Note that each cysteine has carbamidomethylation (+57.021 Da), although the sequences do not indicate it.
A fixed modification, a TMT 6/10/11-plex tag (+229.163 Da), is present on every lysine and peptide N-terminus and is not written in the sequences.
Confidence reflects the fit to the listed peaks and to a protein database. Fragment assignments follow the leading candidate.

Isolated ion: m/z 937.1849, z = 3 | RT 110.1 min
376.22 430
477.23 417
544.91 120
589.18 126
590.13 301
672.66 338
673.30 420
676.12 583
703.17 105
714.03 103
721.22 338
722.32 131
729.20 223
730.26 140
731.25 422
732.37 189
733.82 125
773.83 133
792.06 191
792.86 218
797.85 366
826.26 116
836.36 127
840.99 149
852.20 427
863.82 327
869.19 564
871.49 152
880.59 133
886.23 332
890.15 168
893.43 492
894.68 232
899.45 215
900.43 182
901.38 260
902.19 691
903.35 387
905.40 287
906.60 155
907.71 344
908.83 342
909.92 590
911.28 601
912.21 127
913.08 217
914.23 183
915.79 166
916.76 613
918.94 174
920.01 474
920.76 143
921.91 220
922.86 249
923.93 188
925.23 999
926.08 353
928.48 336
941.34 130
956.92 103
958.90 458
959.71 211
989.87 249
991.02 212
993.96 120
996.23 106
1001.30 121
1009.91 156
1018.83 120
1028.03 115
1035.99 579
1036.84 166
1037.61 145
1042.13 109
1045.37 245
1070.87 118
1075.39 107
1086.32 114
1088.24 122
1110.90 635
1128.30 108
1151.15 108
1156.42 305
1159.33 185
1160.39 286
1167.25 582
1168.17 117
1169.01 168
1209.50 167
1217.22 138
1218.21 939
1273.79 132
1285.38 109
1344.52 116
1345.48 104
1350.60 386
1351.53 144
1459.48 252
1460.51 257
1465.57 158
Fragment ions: 376.22 [y1], 477.23 [y2], 673.30 [b11^2+], 721.22 [y4 or b12-H2O^2+], 731.25 [b5], 732.37 [b5 M+1], 733.82 [y11^2+], 836.36 [b14^2+], 893.43 [y6], 909.92 [b15^2+], 958.90 [b16^2+], 1009.91 [b17^2+], 1035.99 [b18-H2O^2+], 1110.90 [b19^2+], 1167.25 [b20^2+], 1350.60 [y10], 1351.53 [y10 M+1]
Putative peptide: LVASMPLFANADPNFVTAMLTK
Match confidence: 0.99
PTMs: only the fixed ones
Formula: C123[13C]8H211N27[15N]2O34S2
Theoretical neutral mass: 2808.5324 Da
Matched intensity: 25%
Organism: Mus musculus
Neutral mass: 2808.533 Da
Residues whose order the peaks leave open: L1-M5, P6-A11, P13-N14, A18-M19

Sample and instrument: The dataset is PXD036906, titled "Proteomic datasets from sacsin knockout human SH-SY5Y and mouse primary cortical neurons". Species of origin: Mus musculus. enzyme=trypsin. MS/MS fragmentation: CID. MS2 resolution: low (0.5 m/z tolerance).